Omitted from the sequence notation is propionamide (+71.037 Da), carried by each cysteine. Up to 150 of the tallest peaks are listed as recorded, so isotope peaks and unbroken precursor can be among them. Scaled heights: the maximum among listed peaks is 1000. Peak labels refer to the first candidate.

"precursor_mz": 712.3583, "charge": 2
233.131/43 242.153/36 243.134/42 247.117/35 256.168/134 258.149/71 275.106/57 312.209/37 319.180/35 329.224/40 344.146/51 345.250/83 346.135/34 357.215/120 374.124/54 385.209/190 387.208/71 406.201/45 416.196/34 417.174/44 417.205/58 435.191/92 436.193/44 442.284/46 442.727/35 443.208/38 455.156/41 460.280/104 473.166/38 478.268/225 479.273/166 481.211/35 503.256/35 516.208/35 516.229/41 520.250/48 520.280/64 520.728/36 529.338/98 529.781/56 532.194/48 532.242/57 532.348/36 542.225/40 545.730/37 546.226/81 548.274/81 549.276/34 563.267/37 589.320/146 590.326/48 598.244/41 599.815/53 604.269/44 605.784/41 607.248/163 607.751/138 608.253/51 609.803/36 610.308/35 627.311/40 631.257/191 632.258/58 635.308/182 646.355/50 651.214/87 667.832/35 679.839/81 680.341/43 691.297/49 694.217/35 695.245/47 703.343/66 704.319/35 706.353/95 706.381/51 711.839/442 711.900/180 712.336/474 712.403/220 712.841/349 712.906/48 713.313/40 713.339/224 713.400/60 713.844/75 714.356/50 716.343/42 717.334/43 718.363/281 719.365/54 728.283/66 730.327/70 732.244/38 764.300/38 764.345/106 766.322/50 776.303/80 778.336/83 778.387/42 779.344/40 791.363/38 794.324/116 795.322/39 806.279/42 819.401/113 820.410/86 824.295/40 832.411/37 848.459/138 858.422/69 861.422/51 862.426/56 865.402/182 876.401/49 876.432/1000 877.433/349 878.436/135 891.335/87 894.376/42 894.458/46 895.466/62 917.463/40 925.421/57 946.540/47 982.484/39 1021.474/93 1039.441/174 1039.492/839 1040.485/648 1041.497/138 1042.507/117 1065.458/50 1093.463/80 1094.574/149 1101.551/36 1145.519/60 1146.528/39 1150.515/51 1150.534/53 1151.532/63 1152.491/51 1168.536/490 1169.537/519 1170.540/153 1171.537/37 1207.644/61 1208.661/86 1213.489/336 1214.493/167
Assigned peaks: 256.168 b3, 344.146 int EDV, 345.250 y3, 357.215 a4, 385.209 b4, 406.201 int IEY, 460.280 y4, 520.250 y9 2+, 548.274 b5, 549.276 b5 iso1, 589.320 y5, 590.326 y5 iso1, 667.832 y12-H2O 2+, 703.343 p-H2O 2+, 718.363 y6, 719.365 y6 iso1, 819.401 y7, 820.410 y7 iso1, 858.422 y8-H2O, 876.432 y8, 877.433 y8 iso1, 878.436 y8 iso2, 1021.474 y9-H2O, 1039.492 y9, 1150.534 y10-H2O, 1151.532 y10-H2O iso1, 1168.536 y10, 1169.537 y10 iso1, 1170.540 y10 iso2, 1171.537 y10 iso3
Peptide call: AAIEYGTEEDVVK
Confidence: very high
Molecular formula: C62H98N14O24
Monoisotopic mass: 1422.6878 Da
Share of listed intensity explained: 35%
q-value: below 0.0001
Stretches of unproven order: A1-I3, V11-K13
Another precursor seems to contribute: VICCTEDMLEK/2 at m/z 713.33, with 387.208 b3, 520.280 y4, 635.308 y5, 764.345 y6, 865.402 y7, 1039.441 y8, 1213.489 y9

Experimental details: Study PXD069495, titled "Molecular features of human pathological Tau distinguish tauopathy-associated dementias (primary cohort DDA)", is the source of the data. Source organism: Homo sapiens. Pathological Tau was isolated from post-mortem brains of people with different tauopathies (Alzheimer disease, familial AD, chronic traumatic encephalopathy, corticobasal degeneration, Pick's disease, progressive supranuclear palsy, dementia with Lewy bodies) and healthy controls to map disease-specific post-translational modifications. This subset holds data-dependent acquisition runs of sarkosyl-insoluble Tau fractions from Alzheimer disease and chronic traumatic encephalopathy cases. Experimental condition: material: cerebral cortex; clinical group: Alzheimer disease; extract: sarkosyl-insoluble fraction. Enzyme used for proteolysis: trypsin. Note that the instrument was timsTOF Pro.